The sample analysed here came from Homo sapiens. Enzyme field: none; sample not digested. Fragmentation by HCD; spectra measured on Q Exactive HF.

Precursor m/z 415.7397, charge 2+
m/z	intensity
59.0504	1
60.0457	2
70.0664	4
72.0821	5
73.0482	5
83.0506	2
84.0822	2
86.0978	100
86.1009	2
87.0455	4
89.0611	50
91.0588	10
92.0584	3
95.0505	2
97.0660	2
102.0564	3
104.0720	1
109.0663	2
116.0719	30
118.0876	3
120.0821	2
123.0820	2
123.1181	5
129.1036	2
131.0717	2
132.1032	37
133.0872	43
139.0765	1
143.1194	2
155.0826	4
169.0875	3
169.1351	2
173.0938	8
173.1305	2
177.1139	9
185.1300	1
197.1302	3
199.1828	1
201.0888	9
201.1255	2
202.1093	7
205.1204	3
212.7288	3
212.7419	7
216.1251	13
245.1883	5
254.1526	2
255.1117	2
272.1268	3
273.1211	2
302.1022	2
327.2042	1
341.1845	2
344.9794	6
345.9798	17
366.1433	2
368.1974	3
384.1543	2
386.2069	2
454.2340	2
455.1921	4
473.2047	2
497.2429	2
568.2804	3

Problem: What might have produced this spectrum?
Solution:
#1 AEAGGSLLL | almost certain

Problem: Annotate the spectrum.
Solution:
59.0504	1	?
60.0457	2	imm S
70.0664	4	?
72.0821	5	?
73.0482	5	?
83.0506	2	?
84.0822	2	?
86.0978	100	imm L/I
86.1009	2	?
87.0455	4	?
89.0611	50	?
91.0588	10	?
92.0584	3	?
95.0505	2	?
97.0660	2	?
102.0564	3	imm E
104.0720	1	?
109.0663	2	?
116.0719	30	?
118.0876	3	?
120.0821	2	?
123.0820	2	?
123.1181	5	?
129.1036	2	?
131.0717	2	?
132.1032	37	y1
133.0872	43	?
139.0765	1	?
143.1194	2	?
155.0826	4	?
169.0875	3	?
169.1351	2	?
173.0938	8	a2
173.1305	2	?
177.1139	9	?
185.1300	1	?
197.1302	3	?
199.1828	1	?
201.0888	9	b2
201.1255	2	?
202.1093	7	?
205.1204	3	?
212.7288	3	?
212.7419	7	?
216.1251	13	?
245.1883	5	y2
254.1526	2	?
255.1117	2	?
272.1268	3	b3
273.1211	2	int(AGGS)
302.1022	2	?
327.2042	1	?
341.1845	2	?
344.9794	6	?
345.9798	17	?
366.1433	2	?
368.1974	3	?
384.1543	2	?
386.2069	2	?
454.2340	2	?
455.1921	4	b6-H2O
473.2047	2	b6
497.2429	2	?
568.2804	3	b7-H2O

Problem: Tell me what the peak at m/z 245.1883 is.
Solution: The identity of the m/z 245.1883 peak is y2: the last 2 residues (LL), charge 1+.